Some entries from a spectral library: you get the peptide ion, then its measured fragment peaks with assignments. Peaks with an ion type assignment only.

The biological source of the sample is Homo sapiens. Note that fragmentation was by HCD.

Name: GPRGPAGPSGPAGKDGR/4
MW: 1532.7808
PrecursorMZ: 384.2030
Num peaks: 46
101.071 73 int AG-CO
112.087 119 Imm-R-NH3
117.066 59 int SG-CO
127.087 683 a2+
129.066 77 int AG
141.102 144 int PA-CO
145.061 74 int SG
155.082 517 b2+
157.097 156 int PS-CO
158.093 167 y1-NH3+
167.082 74 int PS-H2O
169.097 139 int PA
175.119 498 y1+
185.092 62 int PS
186.124 142 int GK
224.103 148 int GPS-H2O
226.119 250 int GPA
232.141 999 y2+
233.132 241 b5++
242.114 151 int GPS
268.651 85 b6++
283.140 115 int GPAG
288.156 89 b7-H2O++
311.183 230 b3+
314.498 372 y10+++
340.209 132 a4+
347.168 288 y3+
350.691 542 y7++
368.204 407 b4+
379.201 551 y8++
413.712 96 y9-H2O++
422.718 689 y9++
471.244 211 y10++
475.261 69 y4+
499.754 134 y11++
508.299 296 a6+
526.264 67 y12-H2O++
532.285 478 y5+
536.295 304 b6+
565.320 254 a7+
585.310 265 y6-H2O+
593.316 597 b7+
603.322 380 y6+
700.373 264 y7+
757.392 162 y8+
844.427 220 y9+
How sure: 99%

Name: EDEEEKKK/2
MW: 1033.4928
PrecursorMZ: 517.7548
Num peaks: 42
129.103 971 y1-H2O+
130.087 286 y1-NH3+
147.113 334 y1+
217.082 88 a2+
227.067 343 b2-H2O+
231.098 20 int EE-CO
240.135 294 int EK-H2O
241.083 284 int EE-H2O
245.078 138 b2+
257.198 293 y2-H2O+
257.672 17 y4-H2O++
258.146 57 int EK
258.181 20 y2-NH3+
259.093 246 int EE
275.209 225 y2+
322.193 80 y5-H2O++
331.199 33 y5++
356.110 246 b3-H2O+
370.126 64 int EEE-H2O
374.120 52 b3+
385.293 88 y3-H2O+
386.713 302 y6-H2O++
388.137 50 int EEE
395.720 106 y6++
403.304 199 y3+
444.229 49 y7-H2O++
444.707 37 b7++
453.233 93 y7++
485.153 143 b4-H2O+
503.164 48 b4+
508.750 999 precursor-H2O++
514.337 108 y4-H2O+
532.348 191 y4+
614.196 34 b5-H2O+
632.205 28 b5+
643.379 82 y5-H2O+
661.390 179 y5+
772.423 81 y6-H2O+
790.432 175 y6+
870.386 139 b7-H2O+
888.398 228 b7+
905.461 56 y7+
How sure: 99%

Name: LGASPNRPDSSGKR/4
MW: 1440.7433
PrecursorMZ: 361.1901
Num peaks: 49
112.087 16 Imm-R-NH3
129.065 138 int GA
131.081 52 int AS-CO
143.117 53 a2+
157.096 51 int SP-CO
159.076 75 int AS
167.081 23 int SP-H2O
171.112 107 b2+
175.118 385 y1+
184.107 18 int PN-CO
185.090 18 int SP
186.122 15 int GK
198.086 15 int GAS-H2O
212.102 18 int PN
215.132 13 y4-H2O++
216.097 76 int GAS
224.136 55 y4++
242.148 26 b3+
258.646 14 y5-H2O++
267.651 183 y5++
271.149 20 int NR
303.210 13 y2+
311.169 21 b4-H2O+
343.206 18 y3-NH3+
368.201 61 int PNR
371.860 315 y10+++
372.195 322 y10+++ M+1
400.872 62 y11+++
401.206 66 y11+++ M+1
447.265 63 y4+
451.742 96 y8++
455.232 20 int SPNR
483.229 45 int NRPD
499.752 26 y9-H2O++
500.251 91 y9-NH3++
508.761 337 y9++
517.272 21 y5-NH3+
534.296 316 y5+
540.268 15 b6+
548.282 59 y10-H2O++
548.775 99 y10-NH3++
557.288 999 y10++
580.278 173 int PNRPD
591.802 16 y11-H2O++
592.296 25 y11-NH3++
600.804 324 y11++
649.317 25 y6+
667.314 100 int PNRPDS
746.378 135 y7+
How sure: 99%

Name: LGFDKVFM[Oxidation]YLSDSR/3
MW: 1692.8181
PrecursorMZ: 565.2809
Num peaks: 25
120.081 614 Imm-F
136.075 397 Imm-Y
143.118 139 a2+
171.112 218 b2+
175.119 112 y1+
244.128 162 int DK
245.126 40 y2-NH3+
262.150 999 y2+
377.179 45 y3+
447.183 27 y4-NH3+
464.209 418 y4+
490.267 96 int FDKV
577.290 223 y5+
660.375 41 b6+
740.355 297 y6+
790.882 107 y13++
791.384 137 y13++ M+1
807.432 47 b7+
823.399 90 y7-CH4SO+
887.395 42 y7+
970.459 263 y8-CH4SO+
1034.455 158 y8+
1069.531 118 y9-CH4SO+
1117.543 32 b9+
1133.529 93 y9+
How sure: 99%